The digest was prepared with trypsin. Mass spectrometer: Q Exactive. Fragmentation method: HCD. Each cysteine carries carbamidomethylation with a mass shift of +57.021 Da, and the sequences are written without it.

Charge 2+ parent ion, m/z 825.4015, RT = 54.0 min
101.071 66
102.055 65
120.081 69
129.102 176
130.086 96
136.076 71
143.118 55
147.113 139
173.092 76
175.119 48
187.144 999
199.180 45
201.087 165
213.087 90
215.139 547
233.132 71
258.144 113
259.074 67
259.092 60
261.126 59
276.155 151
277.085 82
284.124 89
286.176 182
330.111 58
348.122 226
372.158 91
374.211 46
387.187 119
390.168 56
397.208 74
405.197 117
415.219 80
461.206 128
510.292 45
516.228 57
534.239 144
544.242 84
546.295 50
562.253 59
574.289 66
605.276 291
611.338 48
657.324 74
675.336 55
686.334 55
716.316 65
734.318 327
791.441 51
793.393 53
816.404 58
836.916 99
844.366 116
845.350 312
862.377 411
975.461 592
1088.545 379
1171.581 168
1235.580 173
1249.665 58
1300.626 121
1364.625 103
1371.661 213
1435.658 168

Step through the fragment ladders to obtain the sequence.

With m/z 825.4015 and charge 2+, the precursor has a neutral mass of 1648.788 Da.

Reading from the C-terminal end, the y series starts at water plus a proton (19.018):
y1 147.113: +128.095 = K
y2 276.155: +129.042 = E
y3 405.197: +129.042 = E
y4 534.239: +129.042 = E
y5 605.276: +71.037 = A
y6 734.318: +129.042 = E
y7 862.377: +128.059 = Q
y8 975.461: +113.084 = L/I
y9 1088.545: +113.084 = L/I
y10 1235.580: +147.035 = M(+15.99)
y11 1364.625: +129.045 = E
y12 1435.658: +71.033 = A
From the final y ion to the full peptide (MH+): 214.14 = a mass that would fit L/I + T

For the b series, read from the N-terminus and start from a proton (1.007):
b2 215.139: +214.132 = a mass that would fit L/I + T
b3 286.176: +71.037 = A
b4 415.219: +129.043 = E
b5 562.253: +147.034 = M(+15.99)
b6 675.336: +113.083 = L/I

Result: [214.132 Da]AEM(ox)LLQEAEEEK, incomplete where a mass is shown. L = Leu or Ile.

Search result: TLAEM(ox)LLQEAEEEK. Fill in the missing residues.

- TL: calculated 214.132, observed 214.132
Its calculated mass is 1648.787 Da, and the precursor gives 1648.788.

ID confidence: high
Assignments: 147.113 -> y1 +K; 276.155 -> y2 +E; 405.197 -> y3 +E; 534.239 -> y4 +E; 605.276 -> y5 +A; 734.318 -> y6 +E; 862.377 -> y7 +Q; 975.461 -> y8 +L; 1088.545 -> y9 +L; 1235.580 -> y10 +M(ox); 1364.625 -> y11 +E; 1435.658 -> y12 +A; 215.139 -> b2 +TL; 286.176 -> b3 +A; 415.219 -> b4 +E; 562.253 -> b5 +M(ox); 675.336 -> b6 +L; 129.102 -> y1-H2O; 130.086 -> y1-NH3; 258.144 -> y2-H2O; 387.187 -> y3-H2O; 516.228 -> y4-H2O; 844.366 -> y7-H2O; 845.350 -> y7-NH3; 1171.581 -> y10-CH4SO; 1300.626 -> y11-CH4SO; 1371.661 -> y12-CH4SO; 397.208 -> b4-H2O; 544.242 -> b5-H2O; 611.338 -> b6-CH4SO; 657.324 -> b6-H2O; 187.144 -> a2; 173.092 -> int AE-CO; 201.087 -> int AE; 233.132 -> int M(ox)L-CO; 259.074 -> int EM(ox)-H2O; 259.092 -> int EE; 261.126 -> int M(ox)L; 277.085 -> int EM(ox); 330.111 -> int AEM(ox)-H2O; 348.122 -> int AEM(ox); 372.158 -> int EM(ox)L-H2O; 374.211 -> int M(ox)LL; 390.168 -> int EM(ox)L; 461.206 -> int LAEM(ox); 101.071 -> imm. Q; 102.055 -> imm. E